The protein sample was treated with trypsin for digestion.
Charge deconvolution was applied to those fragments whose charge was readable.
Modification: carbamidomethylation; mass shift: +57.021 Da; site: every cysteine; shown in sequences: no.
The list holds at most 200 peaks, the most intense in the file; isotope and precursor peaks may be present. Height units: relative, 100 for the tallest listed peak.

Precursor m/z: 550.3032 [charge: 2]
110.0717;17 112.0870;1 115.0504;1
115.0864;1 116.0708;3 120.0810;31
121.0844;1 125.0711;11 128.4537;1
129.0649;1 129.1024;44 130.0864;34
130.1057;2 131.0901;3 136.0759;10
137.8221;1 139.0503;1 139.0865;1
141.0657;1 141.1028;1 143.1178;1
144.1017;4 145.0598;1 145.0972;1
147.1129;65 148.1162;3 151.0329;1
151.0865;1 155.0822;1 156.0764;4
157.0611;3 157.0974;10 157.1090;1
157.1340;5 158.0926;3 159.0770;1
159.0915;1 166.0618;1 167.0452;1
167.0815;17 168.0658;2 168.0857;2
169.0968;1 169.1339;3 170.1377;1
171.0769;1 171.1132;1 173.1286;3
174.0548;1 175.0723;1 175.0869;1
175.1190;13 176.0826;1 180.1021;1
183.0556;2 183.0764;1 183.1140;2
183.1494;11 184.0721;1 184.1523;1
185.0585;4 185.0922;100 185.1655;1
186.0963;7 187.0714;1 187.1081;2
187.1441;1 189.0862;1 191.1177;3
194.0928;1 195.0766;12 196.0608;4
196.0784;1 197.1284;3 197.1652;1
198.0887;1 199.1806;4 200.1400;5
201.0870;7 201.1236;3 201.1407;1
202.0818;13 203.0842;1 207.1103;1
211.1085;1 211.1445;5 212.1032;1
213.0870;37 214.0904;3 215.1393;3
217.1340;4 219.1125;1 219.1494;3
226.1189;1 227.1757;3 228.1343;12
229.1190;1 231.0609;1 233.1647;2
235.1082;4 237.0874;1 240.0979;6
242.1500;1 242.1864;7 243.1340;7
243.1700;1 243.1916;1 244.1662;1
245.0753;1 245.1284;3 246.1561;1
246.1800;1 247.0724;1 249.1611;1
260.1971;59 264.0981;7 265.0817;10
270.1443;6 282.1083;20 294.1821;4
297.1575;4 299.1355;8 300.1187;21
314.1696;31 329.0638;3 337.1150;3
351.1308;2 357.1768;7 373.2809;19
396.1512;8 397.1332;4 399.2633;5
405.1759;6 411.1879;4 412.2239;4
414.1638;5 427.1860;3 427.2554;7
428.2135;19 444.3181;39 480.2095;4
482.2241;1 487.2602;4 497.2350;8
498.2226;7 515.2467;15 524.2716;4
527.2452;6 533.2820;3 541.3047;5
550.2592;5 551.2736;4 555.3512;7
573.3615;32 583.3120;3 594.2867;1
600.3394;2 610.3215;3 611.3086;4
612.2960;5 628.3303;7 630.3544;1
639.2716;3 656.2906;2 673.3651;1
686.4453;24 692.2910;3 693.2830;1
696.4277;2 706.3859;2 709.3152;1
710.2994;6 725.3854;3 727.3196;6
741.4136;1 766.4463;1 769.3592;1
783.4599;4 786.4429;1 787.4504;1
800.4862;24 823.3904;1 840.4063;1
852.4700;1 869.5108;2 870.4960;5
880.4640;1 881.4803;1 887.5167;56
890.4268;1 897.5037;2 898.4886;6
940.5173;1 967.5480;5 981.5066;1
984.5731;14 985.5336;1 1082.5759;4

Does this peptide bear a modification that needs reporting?
No modifications to list.

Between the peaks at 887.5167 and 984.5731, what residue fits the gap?
The separation is 97.0564, consistent with proline (P) at residue mass 97.0528.

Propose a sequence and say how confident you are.
DPSNLEAILK
Confidence: 0.99

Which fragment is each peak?
185.0922	a2
147.1129	y1
260.1971	y2
887.5167	y8
129.1024	y1-H2O
444.3181	y4
213.0870	b2
130.0864	y1-NH3
573.3615	y5
314.1696	internal-LEA
800.4862	y7
686.4453	y6
300.1187	b3
282.1083	b3-H2O
428.2135	internal-NLEA
373.2809	y3
984.5731	y9
202.0818	internal-SN
195.0766	b2-H2O
228.1343	internal-NL
396.1512	b4-H2O
299.1355	internal-PSN
427.2554	internal-LEAI
186.0963	a2 M+1
242.1864	y2-H2O
201.0870	internal-EA
555.3512	y5-H2O
243.1340	internal-LE
357.1768	internal-NLE
727.3196	b7
527.2452	b5
710.2994	b7-NH3
414.1638	b4
870.4960	y8-NH3
612.2960	internal-PSNLEA
967.5480	y9-NH3
200.1400	internal-NL-CO
199.1806	internal-IL-CO
783.4599	y7-NH3
397.1332	b4-NH3
227.1757	internal-IL
131.0901	y1-NH3 M+1
148.1162	y1 M+1
214.0904	b2 M+1
215.1393	internal-LE-CO
869.5108	y8-H2O
130.1057	y1-H2O M+1
656.2906	b6
823.3904	b8-NH3
243.1700	y2-NH3
184.0721	internal-SN-H2O
709.3152	b7-H2O
840.4063	b8
203.0842	internal-SN M+1
196.0784	b2-H2O M+1
243.1916	y2-H2O M+1
183.0764	internal-EA-H2O

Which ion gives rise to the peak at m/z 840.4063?
At m/z 840.4063: b8, corresponding to the first 8 residues (DPSNLEAI), charge 1+.